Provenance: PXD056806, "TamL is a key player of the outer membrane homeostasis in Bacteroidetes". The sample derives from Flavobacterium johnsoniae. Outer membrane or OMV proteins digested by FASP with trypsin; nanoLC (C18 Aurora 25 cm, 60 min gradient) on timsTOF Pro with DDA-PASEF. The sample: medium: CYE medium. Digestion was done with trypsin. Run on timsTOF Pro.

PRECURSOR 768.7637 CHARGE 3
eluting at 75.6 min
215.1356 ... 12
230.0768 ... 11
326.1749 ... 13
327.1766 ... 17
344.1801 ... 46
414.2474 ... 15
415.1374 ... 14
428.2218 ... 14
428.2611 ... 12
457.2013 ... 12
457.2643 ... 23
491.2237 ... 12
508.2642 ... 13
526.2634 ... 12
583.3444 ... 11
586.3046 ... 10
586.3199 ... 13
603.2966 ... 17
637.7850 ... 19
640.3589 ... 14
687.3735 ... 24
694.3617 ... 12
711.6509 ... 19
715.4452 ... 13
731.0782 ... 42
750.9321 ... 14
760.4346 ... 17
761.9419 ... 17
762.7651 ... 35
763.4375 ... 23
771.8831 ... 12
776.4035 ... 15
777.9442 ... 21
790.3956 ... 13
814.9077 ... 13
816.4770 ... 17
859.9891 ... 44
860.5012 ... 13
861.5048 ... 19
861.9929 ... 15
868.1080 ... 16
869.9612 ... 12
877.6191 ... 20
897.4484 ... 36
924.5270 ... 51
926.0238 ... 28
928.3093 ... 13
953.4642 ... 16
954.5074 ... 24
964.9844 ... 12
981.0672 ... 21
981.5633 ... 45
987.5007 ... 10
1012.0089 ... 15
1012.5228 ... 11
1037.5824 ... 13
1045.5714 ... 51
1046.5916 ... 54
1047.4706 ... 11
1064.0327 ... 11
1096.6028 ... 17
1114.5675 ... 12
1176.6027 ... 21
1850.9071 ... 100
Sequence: LTEIESLSVTLLAESVKSEKK
Probability: 0.90
Close rivals: none close
Chemical formula: C101H178N24O36
Precursor error: -6.2 ppm
Intensity explained: 31%
Backbone bonds with an ion: 5 of 20
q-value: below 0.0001
Protein match: Lipid/polyisoprenoid-binding YceI-like domain-containing protein (Fjoh_1780, A5FJ04)
Position in protein: 70-90
Species: Flavobacterium johnsoniae
Observed mass: 2303.269 Da
Matched peaks:
1045.57  y19++
924.53  y17++
344.18  b3
981.56  y18++ isotope
859.99  y16++
762.77  prec-H2O+++
954.51  b9-H2O
457.26  b4
981.07  y18++
816.48  y15++
750.93  y14-H2O++
326.17  b3-H2O
215.14  b2
586.30  b5